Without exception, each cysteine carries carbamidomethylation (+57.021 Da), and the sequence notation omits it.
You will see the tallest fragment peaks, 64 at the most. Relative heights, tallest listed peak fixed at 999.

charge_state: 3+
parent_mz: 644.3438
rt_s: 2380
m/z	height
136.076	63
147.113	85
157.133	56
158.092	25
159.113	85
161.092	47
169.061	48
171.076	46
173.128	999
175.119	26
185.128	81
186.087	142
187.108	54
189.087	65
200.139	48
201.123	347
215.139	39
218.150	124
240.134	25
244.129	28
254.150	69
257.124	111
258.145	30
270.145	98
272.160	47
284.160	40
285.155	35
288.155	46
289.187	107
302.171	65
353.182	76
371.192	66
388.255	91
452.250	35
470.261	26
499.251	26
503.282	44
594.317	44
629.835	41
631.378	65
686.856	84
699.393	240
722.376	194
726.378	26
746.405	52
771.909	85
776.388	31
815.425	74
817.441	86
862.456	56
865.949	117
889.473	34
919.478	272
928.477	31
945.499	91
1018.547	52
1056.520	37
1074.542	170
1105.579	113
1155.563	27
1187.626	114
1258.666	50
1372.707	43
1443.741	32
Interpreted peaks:
- y1, 147.113
- internal-AL-CO, 157.133
- internal-AN-CO, 158.092
- internal-SV-CO, 159.113
- internal-TS-CO, 161.092
- internal-TS-H2O, 171.076
- a2, 173.128
- internal-AL, 185.128
- internal-AN, 186.087
- internal-SV, 187.108
- internal-TS, 189.087
- y2-H2O, 200.139
- b2, 201.123
- internal-LT, 215.139
- y2, 218.150
- internal-SVA-H2O, 240.134
- internal-DK, 244.129
- internal-ANA, 257.124
- internal-SVA, 258.145
- internal-TSV-H2O, 270.145
- y3-NH3, 272.160
- b3-H2O, 284.160
- internal-VAN, 285.155
- internal-TSV, 288.155
- y3, 289.187
- b3, 302.171
- b4-H2O, 371.192
- y4, 388.255
- b5-H2O, 470.261
- y5, 503.282
- y11++, 594.317
- y12++, 629.835
- y6, 631.378
- y13++, 686.856
- y14++, 722.376
- b8-H2O, 726.378
- y7, 746.405
- y15++, 771.909
- y16++, 815.425
- y8, 817.441
- y17++, 865.949
- y9-NH3, 928.477
- y9, 945.499
- y10, 1074.542
- y11, 1187.626
- y12, 1258.666
- y13, 1372.707
- y14, 1443.741
Peptide matches:
1) SLTSVANALEQADKDVAAK - 99%
Modified residues: none; Monoisotopic mass: 1930.0007 Da; Precursor mass error: +4.6 ppm; Backbone bonds with an ion: 17 of 18

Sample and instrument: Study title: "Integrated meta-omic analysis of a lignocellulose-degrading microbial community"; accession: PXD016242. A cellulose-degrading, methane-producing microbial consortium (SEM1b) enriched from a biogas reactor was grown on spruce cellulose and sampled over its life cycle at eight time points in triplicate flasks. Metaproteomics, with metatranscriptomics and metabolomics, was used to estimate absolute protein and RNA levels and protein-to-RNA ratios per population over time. Conditions of this sample: organism: SEM1b microbial consortium (Ruminiclostridium thermocellum, Coprothermobacter proteolyticus, Methanothermobacter thermautotrophicus and others); material: cells from culture; medium: spruce cellulose medium; time: 23 h. Enzymatic digestion was performed using trypsin. The measurements used Q Exactive as the mass spectrometer and HCD for fragmentation.